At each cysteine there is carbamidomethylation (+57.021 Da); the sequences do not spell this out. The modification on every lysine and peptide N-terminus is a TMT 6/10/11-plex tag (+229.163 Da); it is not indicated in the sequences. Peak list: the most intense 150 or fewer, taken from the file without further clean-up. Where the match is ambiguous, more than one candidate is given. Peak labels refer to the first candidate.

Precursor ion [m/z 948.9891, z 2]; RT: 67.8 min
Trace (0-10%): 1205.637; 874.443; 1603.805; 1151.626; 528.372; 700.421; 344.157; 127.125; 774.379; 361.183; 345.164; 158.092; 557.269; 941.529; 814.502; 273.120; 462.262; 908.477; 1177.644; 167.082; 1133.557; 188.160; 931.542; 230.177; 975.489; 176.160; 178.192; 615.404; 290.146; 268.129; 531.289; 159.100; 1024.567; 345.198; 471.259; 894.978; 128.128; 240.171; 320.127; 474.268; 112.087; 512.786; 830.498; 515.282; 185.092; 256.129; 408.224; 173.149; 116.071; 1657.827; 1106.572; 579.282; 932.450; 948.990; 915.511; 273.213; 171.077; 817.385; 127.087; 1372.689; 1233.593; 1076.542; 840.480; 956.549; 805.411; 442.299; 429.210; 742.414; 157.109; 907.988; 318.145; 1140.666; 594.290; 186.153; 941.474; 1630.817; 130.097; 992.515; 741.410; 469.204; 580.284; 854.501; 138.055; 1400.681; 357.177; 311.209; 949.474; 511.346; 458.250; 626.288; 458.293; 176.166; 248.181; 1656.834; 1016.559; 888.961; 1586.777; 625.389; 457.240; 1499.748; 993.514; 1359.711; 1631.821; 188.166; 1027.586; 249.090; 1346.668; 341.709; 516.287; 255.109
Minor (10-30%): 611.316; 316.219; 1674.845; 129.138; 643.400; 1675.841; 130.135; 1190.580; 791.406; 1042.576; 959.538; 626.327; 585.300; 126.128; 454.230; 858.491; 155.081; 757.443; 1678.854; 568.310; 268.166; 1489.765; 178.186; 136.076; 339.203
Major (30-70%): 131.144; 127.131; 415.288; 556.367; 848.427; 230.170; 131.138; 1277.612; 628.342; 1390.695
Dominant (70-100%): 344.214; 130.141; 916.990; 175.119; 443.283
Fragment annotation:
* 112.09 = imm R-NH3
* 126.13 = tag reporter
* 127.09 = int PG-CO
* 127.13 = tag reporter
* 127.13 = tag reporter
* 128.13 = tag reporter
* 129.14 = tag reporter
* 130.14 = tag reporter
* 130.14 = tag reporter
* 131.14 = tag reporter
* 131.14 = tag reporter
* 136.08 = imm Y
* 155.08 = int PG
* 157.11 = y(1)-H2O
* 158.09 = y(1)-NH3
* 175.12 = y(1)
* 230.17 = tag ion
* 249.09 = int TM[+15.9949]
* 268.17 = int PGI
* 273.12 = y(2)-NH3
* 290.15 = y(2)
* 316.22 = a(1)
* 318.15 = int YPG
* 339.20 = int PGIA
* 344.16 = y(3)-NH3
* 344.21 = b(1)
* 357.18 = int GIAD
* 361.18 = y(3)
* 415.29 = a(2)
* 443.28 = b(2)
* 454.23 = int PGIAD
* 457.24 = y(4)-NH3
* 474.27 = y(4)
* 528.37 = a(3)
* 531.29 = y(5)
* 556.37 = b(3)
* 611.32 = y(6)-NH3
* 615.40 = a(4)
* 625.39 = b(4)-H2O
* 628.34 = y(6)
* 643.40 = b(4)
* 700.42 = b(5)
* 757.44 = b(6)
* 774.38 = y(7)-NH3
* 791.41 = y(7)
* 830.50 = a(7)
* 840.48 = b(7)-H2O
* 858.49 = b(7)
* 874.44 = y(8)-CH4SO
* 916.99 = precursor-CH4SO++
* 931.54 = a(8)
* 941.53 = b(8)-H2O
* 948.99 = precursor++
* 959.54 = b(8)
* 975.49 = y(9)-CH4SO
* 1042.58 = b(9)-CH4SO
* 1076.54 = y(10)-CH4SO
* 1106.57 = b(9)
* 1133.56 = y(11)-CH4SO
* 1190.58 = y(12)-CH4SO
* 1205.64 = b(10)-CH4SO
* 1277.61 = y(13)-CH4SO
* 1359.71 = b(12)-CH4SO
* 1390.70 = y(14)-CH4SO
* 1489.77 = y(15)-CH4SO
Ranking:
1. NVLSGGTTM[+15.9949]YPGIADR (99%)
Precursor error: +1.2 ppm
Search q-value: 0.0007
Order not fixed by the main ion series: none

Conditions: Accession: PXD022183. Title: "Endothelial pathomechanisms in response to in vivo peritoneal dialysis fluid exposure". The sample was taken from Homo sapiens. The peptides come from proteins digested with trypsin. Spectra from Q Exactive, fragmentation method HCD.